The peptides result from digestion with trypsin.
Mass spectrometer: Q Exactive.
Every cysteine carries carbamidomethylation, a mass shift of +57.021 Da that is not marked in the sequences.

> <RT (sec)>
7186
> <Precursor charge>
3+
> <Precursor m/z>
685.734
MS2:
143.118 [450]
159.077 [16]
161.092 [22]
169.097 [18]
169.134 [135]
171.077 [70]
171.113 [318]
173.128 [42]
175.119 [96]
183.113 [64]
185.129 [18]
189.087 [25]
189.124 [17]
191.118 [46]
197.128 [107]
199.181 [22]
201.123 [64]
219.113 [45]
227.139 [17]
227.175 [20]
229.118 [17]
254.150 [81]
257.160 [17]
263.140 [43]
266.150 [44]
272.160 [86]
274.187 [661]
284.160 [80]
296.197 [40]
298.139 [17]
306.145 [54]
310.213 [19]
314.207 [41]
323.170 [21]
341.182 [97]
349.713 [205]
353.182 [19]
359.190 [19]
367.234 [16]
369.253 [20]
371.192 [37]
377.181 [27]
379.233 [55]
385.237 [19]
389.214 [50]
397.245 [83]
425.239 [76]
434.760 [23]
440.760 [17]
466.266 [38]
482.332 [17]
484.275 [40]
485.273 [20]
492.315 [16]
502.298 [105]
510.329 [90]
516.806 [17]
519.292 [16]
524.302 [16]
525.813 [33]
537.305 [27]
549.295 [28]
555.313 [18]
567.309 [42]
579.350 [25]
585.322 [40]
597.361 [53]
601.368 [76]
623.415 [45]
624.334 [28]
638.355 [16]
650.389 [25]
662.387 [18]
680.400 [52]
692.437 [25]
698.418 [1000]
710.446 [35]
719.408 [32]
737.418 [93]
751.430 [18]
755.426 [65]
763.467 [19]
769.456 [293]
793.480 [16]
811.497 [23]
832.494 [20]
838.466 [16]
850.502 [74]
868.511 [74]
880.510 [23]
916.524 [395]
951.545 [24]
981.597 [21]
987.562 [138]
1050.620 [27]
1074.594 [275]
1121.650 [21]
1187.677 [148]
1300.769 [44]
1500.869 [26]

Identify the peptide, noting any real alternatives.
AVTSPVSLIISAFAPVLDVR (prob. 0.99)

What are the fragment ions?
698.418 is y6, 274.187 is y2, 143.118 is a2, 916.524 is y8, 171.113 is b2, 769.456 is y7, 1074.594 is y10, 349.713 is y6(2+), 1187.677 is y11, 987.562 is y9, 169.134 is int(PV-28), 197.128 is int(PV), 502.298 is y4, 341.182 is b4-18, 175.119 is y1, 737.418 is b8-18, 510.329 is int(PVSLI), 272.160 is b3, 397.245 is int(PVSL), 254.150 is b3-18, 284.160 is int(SPV), 601.368 is y5, 425.239 is int(PVLD), 868.511 is b9, 850.502 is b9-18, 171.077 is int(TS-18), 755.426 is b8, 183.113 is int(VT-18), 201.123 is int(VT), 306.145 is int(SAF), 389.214 is y3, 191.118 is int(AF-28), 219.113 is int(AF), 623.415 is int(PVSLII), 1300.769 is y12, 266.150 is int(SPV-18), 173.128 is int(VT-28), 314.207 is int(SLI), 296.197 is int(SLI-18), 371.192 is int(SPVS), 624.334 is b7-18, 377.181 is int(SAFA), 537.305 is b6-18, 1050.620 is b11-18, 1500.869 is y14, 189.087 is int(TS), 199.181 is int(LI-28), 161.092 is int(TS-28), 981.597 is b10, 1121.650 is b12-18, 485.273 is y4-17, 227.175 is int(LI), 310.213 is int(PVL), 359.190 is b4, 555.313 is b6, 169.097 is int(AP), 229.118 is int(LD), 257.160 is y2-17, 159.077 is int(SA)

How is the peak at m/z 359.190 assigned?
The annotation at m/z 359.190 is b4, which stands for the first 4 residues (AVTS), charge 1+.

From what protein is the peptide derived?
Phosphoribosylformylglycinamidine synthase (purL, Q1D9V4), residues 795 to 814.

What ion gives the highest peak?
That peak, m/z 698.418, is y6: the last 6 residues (PVLDVR), charge 1+.

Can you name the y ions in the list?
y1, y2, y3, y4, y5, y6, y7, y8, y9, y10, y11, y12 and y14.